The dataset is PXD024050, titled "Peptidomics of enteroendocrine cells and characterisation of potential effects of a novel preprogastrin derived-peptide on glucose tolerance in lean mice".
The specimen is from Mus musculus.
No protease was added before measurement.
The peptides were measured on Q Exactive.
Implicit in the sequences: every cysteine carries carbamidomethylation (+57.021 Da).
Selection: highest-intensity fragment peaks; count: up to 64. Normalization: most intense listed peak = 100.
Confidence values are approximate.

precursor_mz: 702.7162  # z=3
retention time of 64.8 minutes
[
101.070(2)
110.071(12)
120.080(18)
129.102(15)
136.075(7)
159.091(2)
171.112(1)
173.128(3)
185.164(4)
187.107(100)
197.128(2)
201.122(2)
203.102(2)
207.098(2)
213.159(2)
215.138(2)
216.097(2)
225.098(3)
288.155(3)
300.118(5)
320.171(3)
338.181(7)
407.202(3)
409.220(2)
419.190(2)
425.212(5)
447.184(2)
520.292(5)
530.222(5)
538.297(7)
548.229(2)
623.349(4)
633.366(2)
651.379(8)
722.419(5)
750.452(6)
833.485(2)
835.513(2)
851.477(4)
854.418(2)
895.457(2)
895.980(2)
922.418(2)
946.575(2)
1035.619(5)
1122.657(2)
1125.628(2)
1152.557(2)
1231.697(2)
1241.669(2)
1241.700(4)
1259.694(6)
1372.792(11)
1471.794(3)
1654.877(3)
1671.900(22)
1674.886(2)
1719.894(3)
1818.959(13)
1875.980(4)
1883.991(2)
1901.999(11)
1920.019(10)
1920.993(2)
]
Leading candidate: LSHSLLVTLASHLPSDFTPA [near certain]
Mods: none; Molecular formula: C96H152N24O29; Monoisotopic mass: 2105.1157 Da; Mass error: +5.2 ppm; Matched intensity: 76%; Backbone bonds with an ion: 13 of 19; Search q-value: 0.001; From protein: Hemoglobin subunit alpha (HBA, P01966); Species: Bos taurus; Order not fixed by the main ion series: L1-S2, T8-A10, P14-D16, P19-A20
Assigned peaks: 110.071 H immonium | 120.080 F immonium | 173.128 a2 | 185.164 int LV-CO | 187.107 y2 | 197.128 int TL-H2O | 201.122 b2 | 213.159 int LV | 215.138 int TL | 225.098 int SH | 288.155 y3 | 300.118 int PSD | 320.171 b3-H2O | 338.181 b3 | 407.202 b4-H2O | 409.220 int LASH | 425.212 b4 | 447.184 int PSDF | 520.292 b5-H2O | 538.297 b5 | 633.366 b6-H2O | 651.379 b6 | 750.452 b7 | 833.485 b8-H2O | 946.575 b9-H2O | 1035.619 b10 | 1122.657 b11 | 1241.700 b12-H2O | 1259.694 b12 | 1372.792 b13 | 1671.900 b16 | 1818.959 b17 | 1901.999 b18-H2O | 1920.019 b18